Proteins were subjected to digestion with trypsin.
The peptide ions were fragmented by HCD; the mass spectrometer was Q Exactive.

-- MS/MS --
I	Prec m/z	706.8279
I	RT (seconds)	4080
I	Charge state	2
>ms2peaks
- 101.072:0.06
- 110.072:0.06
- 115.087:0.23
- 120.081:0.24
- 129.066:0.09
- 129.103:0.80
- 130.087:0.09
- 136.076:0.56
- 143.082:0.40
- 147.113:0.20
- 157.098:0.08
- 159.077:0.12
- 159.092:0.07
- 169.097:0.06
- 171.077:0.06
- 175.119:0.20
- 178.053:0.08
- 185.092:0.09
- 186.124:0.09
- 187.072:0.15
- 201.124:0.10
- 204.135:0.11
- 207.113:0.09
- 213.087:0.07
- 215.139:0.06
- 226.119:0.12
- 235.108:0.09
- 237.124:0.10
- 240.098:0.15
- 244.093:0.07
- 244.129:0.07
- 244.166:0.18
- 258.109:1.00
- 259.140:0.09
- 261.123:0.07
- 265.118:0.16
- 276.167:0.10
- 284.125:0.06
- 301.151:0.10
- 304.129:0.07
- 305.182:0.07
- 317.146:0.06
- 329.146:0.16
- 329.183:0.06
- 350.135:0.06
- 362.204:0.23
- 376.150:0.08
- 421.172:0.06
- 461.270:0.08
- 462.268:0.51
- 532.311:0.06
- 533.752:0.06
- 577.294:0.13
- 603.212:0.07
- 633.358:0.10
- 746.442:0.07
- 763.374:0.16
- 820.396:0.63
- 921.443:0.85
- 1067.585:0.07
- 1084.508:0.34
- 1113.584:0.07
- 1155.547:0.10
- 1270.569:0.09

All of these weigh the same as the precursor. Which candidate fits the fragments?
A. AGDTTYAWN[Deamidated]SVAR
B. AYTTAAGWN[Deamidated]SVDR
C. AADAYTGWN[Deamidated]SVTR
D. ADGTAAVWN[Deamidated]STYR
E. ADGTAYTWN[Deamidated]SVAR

C. Counting the matched b and y ions gives 3 for A, 2 for B, 13 for C, 3 for D and 3 for E.

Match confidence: 0.99
Peaks accounted for:
175.119 y(1)
276.167 y(2)
462.268 y(4)
577.294 y(5)
763.374 y(6)
820.396 y(7)
921.443 y(8)
1084.508 y(9)
1155.547 y(10)
1270.569 y(11)
143.082 b(2)
258.109 b(3)
329.146 b(4)
259.140 y(2)-NH3
533.752 y(9)-H2O 2+
240.098 b(3)-H2O
115.087 a(2)
301.151 a(4)
159.077 internal-TG
187.072 internal-AD
201.124 internal-VT
207.113 internal-AY-CO
235.108 internal-AY
237.124 internal-YT-CO
265.118 internal-YT
350.135 internal-DAY
421.172 internal-ADAY
136.076 imm. Y
159.092 imm. W